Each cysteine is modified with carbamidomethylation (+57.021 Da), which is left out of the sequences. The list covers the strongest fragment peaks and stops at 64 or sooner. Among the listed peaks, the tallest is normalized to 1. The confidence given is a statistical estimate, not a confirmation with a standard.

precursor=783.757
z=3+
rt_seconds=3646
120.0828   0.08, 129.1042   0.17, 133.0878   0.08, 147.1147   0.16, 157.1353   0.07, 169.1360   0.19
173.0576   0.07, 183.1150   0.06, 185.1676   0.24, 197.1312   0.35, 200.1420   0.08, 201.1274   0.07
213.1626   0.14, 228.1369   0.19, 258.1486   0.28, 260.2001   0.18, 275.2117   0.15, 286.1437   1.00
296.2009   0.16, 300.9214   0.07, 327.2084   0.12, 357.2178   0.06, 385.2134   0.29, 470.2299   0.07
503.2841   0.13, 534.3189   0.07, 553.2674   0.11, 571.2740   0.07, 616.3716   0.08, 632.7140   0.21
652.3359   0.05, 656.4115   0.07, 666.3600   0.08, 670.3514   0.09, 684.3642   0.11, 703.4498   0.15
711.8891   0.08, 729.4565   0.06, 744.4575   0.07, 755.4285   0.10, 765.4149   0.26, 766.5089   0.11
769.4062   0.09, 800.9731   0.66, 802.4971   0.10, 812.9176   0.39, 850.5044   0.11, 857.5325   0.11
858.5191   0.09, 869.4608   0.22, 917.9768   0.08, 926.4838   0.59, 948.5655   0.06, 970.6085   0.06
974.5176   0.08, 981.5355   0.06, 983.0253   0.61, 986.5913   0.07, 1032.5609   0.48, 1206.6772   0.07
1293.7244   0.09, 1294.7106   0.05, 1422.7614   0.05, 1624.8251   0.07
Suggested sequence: DGIVLNLSDESGYKELINELK
Chance of being right: 0.99
Modified residues: none
Elemental formula: C103H169N25O37
Explained intensity: 61%
Bond coverage: 16 of 20
From protein: Probable septum site-determining protein MinC (minC, A0A291KD65)
Location: 14-34
Measured neutral mass: 2348.249 Da
Identified fragments: b3 286.1437, y17++ 983.0253, y16++ 926.4838, y18++ 1032.5609, y14++ 812.9176, b4 385.2134, a3 258.1486, int IV-CO 185.1676, y15++ 869.4608, int LN 228.1369, y2 260.2001, y1-H2O 129.1042, y1 147.1147, int IV 213.1626, y4 503.2841, int VLN 327.2084, y11 1293.7244, y13++ 769.4062, int LN-CO 200.1420, y16-NH3++ 917.9768, y17-NH3++ 974.5176, y12++ 711.8891, y5 616.3716, int LS 201.1274, y14 1624.8251, y8 986.5913, b2 173.0576, y10 1206.6772, y6 729.4565, int LS-H2O 183.1150, a4 357.2178, y12 1422.7614

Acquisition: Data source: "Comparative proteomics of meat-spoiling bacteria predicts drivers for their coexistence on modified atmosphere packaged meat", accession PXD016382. The sample: material: bacterial cells; medium: meat simulation medium; time: exponential growth phase. Proteolysis was carried out with trypsin. How were the spectra acquired? On Q Exactive HF-X, using HCD.